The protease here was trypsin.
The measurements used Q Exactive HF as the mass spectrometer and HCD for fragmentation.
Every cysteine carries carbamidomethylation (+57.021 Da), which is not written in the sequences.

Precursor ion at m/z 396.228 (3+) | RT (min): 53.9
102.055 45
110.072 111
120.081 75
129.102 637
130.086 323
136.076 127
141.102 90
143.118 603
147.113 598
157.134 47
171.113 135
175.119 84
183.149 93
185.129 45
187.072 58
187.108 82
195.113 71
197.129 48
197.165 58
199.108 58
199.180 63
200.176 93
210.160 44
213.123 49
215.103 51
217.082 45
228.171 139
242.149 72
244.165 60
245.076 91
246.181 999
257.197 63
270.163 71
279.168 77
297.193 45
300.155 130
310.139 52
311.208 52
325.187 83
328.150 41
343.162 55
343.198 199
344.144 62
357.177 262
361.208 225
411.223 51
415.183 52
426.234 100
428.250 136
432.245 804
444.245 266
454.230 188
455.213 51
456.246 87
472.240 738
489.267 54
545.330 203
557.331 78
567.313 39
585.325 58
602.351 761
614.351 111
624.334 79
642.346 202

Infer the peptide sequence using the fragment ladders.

With m/z 396.228 and charge 3+, the precursor has a neutral mass of 1185.662 Da.

Starting from water plus a proton (19.018), the y series reads from the C-terminus:
y1 147.113: +128.095 = K
y2 246.181: +99.068 = V
y3 361.208: +115.027 = D
y4 432.245: +71.037 = A
y5 545.330: +113.085 = L/I
y6 602.351: +57.021 = G
Remainder from the last y ion to MH+: 584.32 = a gap that this step does not resolve

Beginning at a proton (1.007), read the b ions from the N-terminus:
b2 228.171: +227.164 = a gap consistent with K + V
b3 343.198: +115.027 = D
b4 472.240: +129.042 = E
b5 585.325: +113.085 = L/I
b6 642.346: +57.021 = G

The steps fix [227.164 Da]DELGLADVK, where a mass stands for residues that they leave open. L stands for leucine or isoleucine, which have the same mass.

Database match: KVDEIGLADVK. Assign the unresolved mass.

227.164 = KV (calculated 227.163)
Calculated mass 1185.661 Da; observed 1185.662 Da.

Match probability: 99%
Fragment matches:
mz,ion
102.055,imm(E)
129.102,y1-H2O
130.086,y1-NH3
143.118,int. IG-CO
147.113,y1
157.134,int. LA-CO
171.113,int. IG
185.129,int. LA
187.072,int. AD
187.108,int. VD-CO
200.176,a2
210.160,b2-H2O
215.103,int. VD
217.082,int. DE-CO
228.171,b2
242.149,int. GLA
245.076,int. DE
246.181,y2
300.155,int. EIG
325.187,b3-H2O
343.198,b3
344.144,int. VDE
357.177,int. GLAD
361.208,y3
415.183,int. DEIG
432.245,y4
444.245,a4
454.230,b4-H2O
455.213,b4-NH3
472.240,b4
545.330,y5
557.331,a5
567.313,b5-H2O
585.325,b5
602.351,y6
614.351,a6
624.334,b6-H2O
642.346,b6